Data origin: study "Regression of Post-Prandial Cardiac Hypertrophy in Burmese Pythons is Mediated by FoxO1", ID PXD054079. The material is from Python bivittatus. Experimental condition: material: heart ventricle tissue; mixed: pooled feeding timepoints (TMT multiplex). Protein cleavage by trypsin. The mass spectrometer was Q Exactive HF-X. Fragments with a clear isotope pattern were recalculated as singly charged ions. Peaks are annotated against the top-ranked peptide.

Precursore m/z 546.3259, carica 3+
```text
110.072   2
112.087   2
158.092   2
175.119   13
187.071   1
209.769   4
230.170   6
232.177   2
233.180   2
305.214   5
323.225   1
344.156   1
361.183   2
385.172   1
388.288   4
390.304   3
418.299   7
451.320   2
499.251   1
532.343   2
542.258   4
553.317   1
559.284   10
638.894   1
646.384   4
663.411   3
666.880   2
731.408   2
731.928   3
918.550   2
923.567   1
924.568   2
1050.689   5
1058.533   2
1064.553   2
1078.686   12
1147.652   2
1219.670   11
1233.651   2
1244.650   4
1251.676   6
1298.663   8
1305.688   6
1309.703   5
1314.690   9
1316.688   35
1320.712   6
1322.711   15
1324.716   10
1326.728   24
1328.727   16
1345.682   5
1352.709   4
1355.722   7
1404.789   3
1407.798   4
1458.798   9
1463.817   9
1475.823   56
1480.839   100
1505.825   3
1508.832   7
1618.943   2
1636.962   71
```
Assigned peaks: 175.119 = y1; 361.183 = y3; 559.284 = y5; 553.317 = y7²⁺; 1219.670 = y8; 418.299 = b1; 532.343 = b2; 646.384 = b3; 1078.686 = b4; 638.894 = b6²⁺; 731.928 = b8²⁺; 158.092 = y1-NH3; 344.156 = y3-NH3; 542.258 = y5-NH3; 390.304 = a1; 1050.689 = a4; 1636.962 = precursor; 112.087 = immonium R-NH3; 305.214 = intact tag
What it could be:
1. [TMTpro]-INNK[TMTpro]PTGER (90%)
PTMs: a TMTpro tag on the N-terminus and a TMTpro tag on K4
Elemental formula: C58[13C]14H123N17[15N]4O21
Monoisotopic mass: 1635.9553 Da
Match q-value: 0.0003
From protein: leucine--tRNA ligase (LARS2, A0A9F2NQ82)
Taxon: Python bivittatus
Stretches of unproven order: P5-T6, G7-E8